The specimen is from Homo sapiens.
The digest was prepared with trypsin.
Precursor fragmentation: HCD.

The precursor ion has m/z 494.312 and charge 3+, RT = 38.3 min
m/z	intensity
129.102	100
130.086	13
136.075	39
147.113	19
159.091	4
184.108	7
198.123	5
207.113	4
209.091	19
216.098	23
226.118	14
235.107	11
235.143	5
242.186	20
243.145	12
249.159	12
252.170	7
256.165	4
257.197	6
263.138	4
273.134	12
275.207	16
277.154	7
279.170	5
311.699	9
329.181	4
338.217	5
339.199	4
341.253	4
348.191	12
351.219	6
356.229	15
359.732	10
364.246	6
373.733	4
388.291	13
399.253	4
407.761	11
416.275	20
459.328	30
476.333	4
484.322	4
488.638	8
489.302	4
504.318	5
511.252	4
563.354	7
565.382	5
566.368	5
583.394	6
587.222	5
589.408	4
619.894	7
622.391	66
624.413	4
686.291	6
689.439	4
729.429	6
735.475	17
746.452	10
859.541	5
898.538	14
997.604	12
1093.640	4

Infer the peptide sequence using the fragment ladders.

The 3+ precursor at m/z 494.312 corresponds to a neutral mass of 1479.914 Da.

For the y series, read from the C-terminus and start from water plus a proton (19.018):
y1 147.113: +128.095 = K
y2 275.207: +128.094 = K
y3 388.291: +113.084 = L/I
y4 459.328: +71.037 = A
y5 622.391: +163.063 = Y
y6 735.475: +113.084 = L/I
y7 898.538: +163.063 = Y
y8 997.604: +99.066 = V
Beyond the last y ion, up to the whole peptide (MH+): 483.32 = a gap (residues unknown)

b series read N-terminus first; origin at a proton (1.007):
b2 243.145: +242.138 = a gap that may be E + L/I, or K + N (this step gives no order)
b3 356.229: +113.084 = L/I
b4 484.322: +128.093 = K
b5 583.394: +99.072 = V
b6 746.452: +163.058 = Y
b7 859.541: +113.089 = L/I
b9 1093.640: +234.099 = a gap that may be A + Y, or F + S, or H + P (this step gives no order)
Step from the last b ion to MH+ less water: 369.27 = a gap (residues unknown)

Putting the steps together: (242.138 Da)LKVYLYALKK. This is not a full sequence. I and L are not distinguished.

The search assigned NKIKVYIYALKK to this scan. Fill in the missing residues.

242.138 Da is NK, whose residues add up to 242.138.
Peptide mass: 1479.918 Da (calculated).

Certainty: 99%
Annotation:
y1: 147.113
y2: 275.207
y3: 388.291
y4: 459.328
y5: 622.391
y5++: 311.699
y6: 735.475
y7: 898.538
y8: 997.604
y9++: 563.354
y10++: 619.894
b2: 243.145
b3: 356.229
b4: 484.322
b5: 583.394
b6: 746.452
b6++: 373.733
b7: 859.541
b9: 1093.640
y1-H2O: 129.102
y1-NH3: 130.086
y2-H2O: 257.197
b2-NH3: 226.118
b3-H2O: 338.217
b3-NH3: 339.199
b5-H2O: 565.382
b5-NH3: 566.368
b6-NH3: 729.429
parent-NH3+++: 488.638
internal YA-CO: 207.113
internal YA: 235.107
internal VY-CO: 235.143
internal KI: 242.186
internal YI-CO: 249.159
internal VY: 263.138
internal YI: 277.154
internal IKV: 341.253
internal IYA: 348.191
internal IKVY: 504.318
internal YIYA: 511.252
imm. Y: 136.075